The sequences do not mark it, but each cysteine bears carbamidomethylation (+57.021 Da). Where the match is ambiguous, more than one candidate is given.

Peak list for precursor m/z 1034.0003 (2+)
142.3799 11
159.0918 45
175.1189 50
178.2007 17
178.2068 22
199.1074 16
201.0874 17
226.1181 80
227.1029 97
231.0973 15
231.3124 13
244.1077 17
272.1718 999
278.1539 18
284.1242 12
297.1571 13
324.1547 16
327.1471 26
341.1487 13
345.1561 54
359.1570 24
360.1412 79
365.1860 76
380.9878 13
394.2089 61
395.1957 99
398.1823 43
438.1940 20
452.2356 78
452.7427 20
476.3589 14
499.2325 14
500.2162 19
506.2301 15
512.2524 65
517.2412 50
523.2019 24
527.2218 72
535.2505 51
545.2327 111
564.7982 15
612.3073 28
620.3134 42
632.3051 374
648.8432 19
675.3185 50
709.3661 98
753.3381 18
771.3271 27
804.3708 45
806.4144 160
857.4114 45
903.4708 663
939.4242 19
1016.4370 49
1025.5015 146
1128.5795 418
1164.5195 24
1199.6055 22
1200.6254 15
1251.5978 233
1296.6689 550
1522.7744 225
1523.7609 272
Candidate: WGTAEPEPAPQPPPPQDPR
Posterior probability: 99%
Modifications: none
Intensity explained: 78%
Cleavages seen: 12 of 18
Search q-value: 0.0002
From protein: Polyadenylate-binding protein-interacting protein 1 isoform X1 (LOC113495471, A0A7E5VNZ2)
Position in protein: 318-336
Observed mass: 2065.986 Da
Peaks accounted for:
| m/z | ion |
|---|---|
| 159.0918 | W immonium |
| 175.1189 | y1 |
| 199.1074 | int(EP-CO) |
| 201.0874 | int(AE) |
| 226.1181 | int(PQ) |
| 227.1029 | int(EP) |
| 244.1077 | b2 |
| 272.1718 | y2 |
| 297.1571 | int(APQ) |
| 324.1547 | int(PEP) |
| 327.1471 | b3-H2O |
| 345.1561 | b3 |
| 359.1570 | int(GTAE) |
| 394.2089 | int(PAPQ) |
| 395.1957 | int(PEPA) |
| 398.1823 | b4-H2O |
| 517.2412 | a5 |
| 527.2218 | b5-H2O |
| 535.2505 | int(PPPQD) |
| 545.2327 | b5 |
| 564.7982 | y10^2+ |
| 612.3073 | y5 |
| 632.3051 | int(PPPPQD) |
| 648.8432 | y12^2+ |
| 709.3661 | y6 |
| 771.3271 | b7 |
| 806.4144 | y7 |
| 903.4708 | y8 |
| 939.4242 | b9 |
| 1025.5015 | prec-NH3^2+ |
| 1128.5795 | y10 |
| 1164.5195 | b11 |
| 1199.6055 | y11 |
| 1296.6689 | y12 |
| 1522.7744 | y14 |

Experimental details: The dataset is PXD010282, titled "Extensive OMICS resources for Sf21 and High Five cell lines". Species in the dataset: Spodoptera frugiperda and Trichoplusia ni. Conditions of this sample: strain: High Five; material: cells; extract: tryptic peptides, high pH reversed-phase prefractionated; method: MaxQuant Andromeda peak list, HCD FTMS. Protein digestion was performed with trypsin. Peaks come from MaxQuant's processed lists, in which most multiply charged fragments are given as 1+.